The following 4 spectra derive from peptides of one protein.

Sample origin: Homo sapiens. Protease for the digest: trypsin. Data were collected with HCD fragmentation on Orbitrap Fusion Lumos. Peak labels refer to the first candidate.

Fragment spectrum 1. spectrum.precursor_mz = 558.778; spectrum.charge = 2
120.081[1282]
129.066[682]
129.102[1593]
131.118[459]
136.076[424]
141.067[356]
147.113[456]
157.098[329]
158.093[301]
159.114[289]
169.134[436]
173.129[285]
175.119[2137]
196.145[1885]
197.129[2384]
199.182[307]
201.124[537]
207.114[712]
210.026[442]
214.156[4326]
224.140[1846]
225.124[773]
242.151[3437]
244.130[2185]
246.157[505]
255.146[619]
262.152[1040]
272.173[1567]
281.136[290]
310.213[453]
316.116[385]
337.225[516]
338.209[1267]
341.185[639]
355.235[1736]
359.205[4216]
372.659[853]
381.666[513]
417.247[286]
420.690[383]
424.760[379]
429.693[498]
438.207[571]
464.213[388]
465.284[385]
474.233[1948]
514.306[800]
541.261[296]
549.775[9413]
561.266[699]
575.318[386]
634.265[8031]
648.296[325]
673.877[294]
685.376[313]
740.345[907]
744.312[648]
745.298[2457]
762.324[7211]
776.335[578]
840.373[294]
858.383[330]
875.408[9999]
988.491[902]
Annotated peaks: y1 +R at 175.119, y2 +P at 272.173, y3 +S at 359.205, y4 +D at 474.233, y5 +C[Carbamidomethyl] at 634.265, y6 +Q at 762.324, y6^2 at 381.666, y7 +L at 875.408, y7^2 at 438.207, y8 +L at 988.491, b2 +QL at 242.151, b3 +L at 355.235, y1-NH3 at 158.093, y2-NH3 at 255.146, y6-H2O at 744.312, y6-NH3 at 745.298, y6-H2O^2 at 372.659, y7-NH3 at 858.383, y7-NH3^2 at 429.693, b2-H2O at 224.140, b2-NH3 at 225.124, b3-H2O at 337.225, b3-NH3 at 338.209, b4-H2O at 465.284, b6-H2O at 740.345, a2 at 214.156, parent-H2O^2 at 549.775
Suggested sequence: QLLQC[Carbamidomethyl]DSPR
Confidence in the match: high
Alternative assignments: nothing close

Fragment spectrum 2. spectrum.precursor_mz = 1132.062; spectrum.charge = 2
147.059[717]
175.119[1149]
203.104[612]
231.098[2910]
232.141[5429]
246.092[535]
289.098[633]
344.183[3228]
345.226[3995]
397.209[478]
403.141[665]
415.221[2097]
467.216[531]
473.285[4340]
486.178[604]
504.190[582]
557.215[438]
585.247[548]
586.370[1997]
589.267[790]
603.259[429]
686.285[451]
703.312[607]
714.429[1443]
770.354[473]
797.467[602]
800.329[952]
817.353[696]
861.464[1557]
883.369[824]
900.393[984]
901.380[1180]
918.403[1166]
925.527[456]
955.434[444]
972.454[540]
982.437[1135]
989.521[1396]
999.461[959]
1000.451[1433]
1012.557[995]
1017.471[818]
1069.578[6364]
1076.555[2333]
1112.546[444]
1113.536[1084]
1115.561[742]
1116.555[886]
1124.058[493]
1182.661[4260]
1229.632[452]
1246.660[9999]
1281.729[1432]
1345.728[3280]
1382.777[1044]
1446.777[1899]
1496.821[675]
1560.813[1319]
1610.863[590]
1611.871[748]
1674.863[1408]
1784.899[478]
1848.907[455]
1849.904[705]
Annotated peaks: y1 +R at 175.119, y2 +G at 232.141, y3 +L at 345.226, y4 +Q at 473.285, y5 +L at 586.370, y6 +Q at 714.429, y7 +M[Oxidation] at 861.464, y8 +Q at 989.521, y9 +S at 1076.555, y11 +IG at 1246.660, y12 +V at 1345.728, y13 +T at 1446.777, y14 +N at 1560.813, y15 +N at 1674.863, y16 +C[Propionamide] at 1848.907, b2 +TE at 231.098, b3 +L at 344.183, b4 +A at 415.221, b5 +C[Propionamide] at 589.267, b6 +N at 703.312, b7 +N at 817.353, b8 +T at 918.403, b9 +V at 1017.471, y7-CH4SO at 797.467, y8-CH4SO at 925.527, y9-CH4SO at 1012.557, y10-CH4SO at 1069.578, y10-H2O at 1115.561, y10-NH3 at 1116.555, y11-CH4SO at 1182.661, y11-NH3 at 1229.632, y12-CH4SO at 1281.729, y13-CH4SO at 1382.777, y14-CH4SO at 1496.821, y15-CH4SO at 1610.863, b4-H2O at 397.209, b6-NH3 at 686.285, b7-NH3 at 800.329, b8-H2O at 900.393, b8-NH3 at 901.380, b9-H2O at 999.461, b9-NH3 at 1000.451, b10-H2O at 1112.546, b10-NH3 at 1113.536, a2 at 203.104, internal AC[Propionamide] at 246.092, internal C[Propionamide]N at 289.098, internal C[Propionamide]NN at 403.141, internal C[Propionamide]NNT at 504.190, y15-CH4SO M+1 at 1611.871, y16 M+1 at 1849.904
Suggested sequence: TELAC[Propionamide]NNTVIGSQM[Oxidation]QLQLGR
Confidence in the match: fairly high
Alternative assignments: nothing close

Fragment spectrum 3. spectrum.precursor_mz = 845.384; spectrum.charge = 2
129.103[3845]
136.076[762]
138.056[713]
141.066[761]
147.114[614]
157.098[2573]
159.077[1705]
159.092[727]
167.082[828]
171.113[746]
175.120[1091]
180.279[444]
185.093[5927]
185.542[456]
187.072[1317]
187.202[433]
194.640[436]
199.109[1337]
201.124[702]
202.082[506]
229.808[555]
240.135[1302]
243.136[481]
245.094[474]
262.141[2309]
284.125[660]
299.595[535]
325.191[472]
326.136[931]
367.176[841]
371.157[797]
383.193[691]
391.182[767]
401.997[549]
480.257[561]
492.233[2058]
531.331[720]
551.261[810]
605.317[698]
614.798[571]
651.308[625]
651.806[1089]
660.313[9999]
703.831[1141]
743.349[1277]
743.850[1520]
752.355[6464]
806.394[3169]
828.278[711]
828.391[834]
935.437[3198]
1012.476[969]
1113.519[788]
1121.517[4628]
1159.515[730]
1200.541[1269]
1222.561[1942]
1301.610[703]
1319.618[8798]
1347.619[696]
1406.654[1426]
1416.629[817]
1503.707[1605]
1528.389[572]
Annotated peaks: y2 +KD at 262.141, y3 +E at 391.182, y4 +T at 492.233, y5 +I at 605.317, y7 +SN at 806.394, y8 +E at 935.437, y9 +W at 1121.517, y10 +T at 1222.561, y11 +P at 1319.618, y11^2 at 660.313, y12 +S at 1406.654, y12^2 at 703.831, y13 +P at 1503.707, y13^2 at 752.355, b2 +GE at 187.072, b3 +P at 284.125, b4 +S at 371.157, y11-H2O at 1301.610, y11-H2O^2 at 651.308, y13-H2O^2 at 743.349, y13-NH3^2 at 743.850, a2 at 159.077, internal PS-CO at 157.098, internal PS-H2O at 167.082, internal PT-CO at 171.113, internal PS at 185.093, internal PT at 199.109, internal SN at 202.082, internal PSPT at 383.193, immonium W at 159.092
Suggested sequence: GEPSPTWESNITEKD
Confidence in the match: high
Alternative assignments: nothing close

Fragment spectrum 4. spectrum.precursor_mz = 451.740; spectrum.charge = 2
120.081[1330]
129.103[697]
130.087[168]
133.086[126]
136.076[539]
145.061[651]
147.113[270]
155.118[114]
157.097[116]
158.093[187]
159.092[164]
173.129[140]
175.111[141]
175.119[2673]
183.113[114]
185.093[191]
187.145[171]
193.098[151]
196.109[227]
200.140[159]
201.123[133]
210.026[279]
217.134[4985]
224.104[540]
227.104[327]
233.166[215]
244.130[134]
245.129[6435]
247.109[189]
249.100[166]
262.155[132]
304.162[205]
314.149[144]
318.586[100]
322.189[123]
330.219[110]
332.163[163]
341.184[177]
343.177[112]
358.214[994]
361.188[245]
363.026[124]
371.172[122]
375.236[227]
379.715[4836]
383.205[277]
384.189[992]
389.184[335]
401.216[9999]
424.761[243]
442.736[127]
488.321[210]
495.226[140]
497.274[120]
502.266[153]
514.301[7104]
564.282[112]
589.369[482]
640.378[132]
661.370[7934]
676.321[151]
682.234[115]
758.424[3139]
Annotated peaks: y1 +R at 175.119, y2 +E at 304.162, y3 +P at 401.216, y4 +I at 514.301, y5 +F at 661.370, y6 +P at 758.424, y6^2 at 379.715, b2 +GS at 145.061, b4 +PF at 389.184, b5 +I at 502.266, y1-NH3 at 158.093, y3-H2O at 383.205, y3-NH3 at 384.189, y4-NH3 at 497.274, b3-H2O at 224.104, b4-H2O at 371.172, a4 at 361.188, parent-H2O^2 at 442.736, internal SP-CO at 157.097, internal SP at 185.093, internal PF-CO at 217.134, internal PE at 227.104, internal PF at 245.129, internal SPF-H2O at 314.149, internal SPF at 332.163, internal PFI at 358.214, immonium F at 120.081
Suggested sequence: GSPFIPER
Confidence in the match: high
Alternative assignments: nothing close

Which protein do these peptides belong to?
Histone-lysine N-methyltransferase SETD5 (SETD5, Q9C0A6).

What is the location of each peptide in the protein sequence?
TELACNNTVIGSQMQLQLGR (256-275), GSPFIPER (759-766), GEPSPTWESNITEKD (1195-1209), QLLQCDSPR (1240-1248).

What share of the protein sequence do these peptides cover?
Coverage by residue: 52 of 1442 (4%).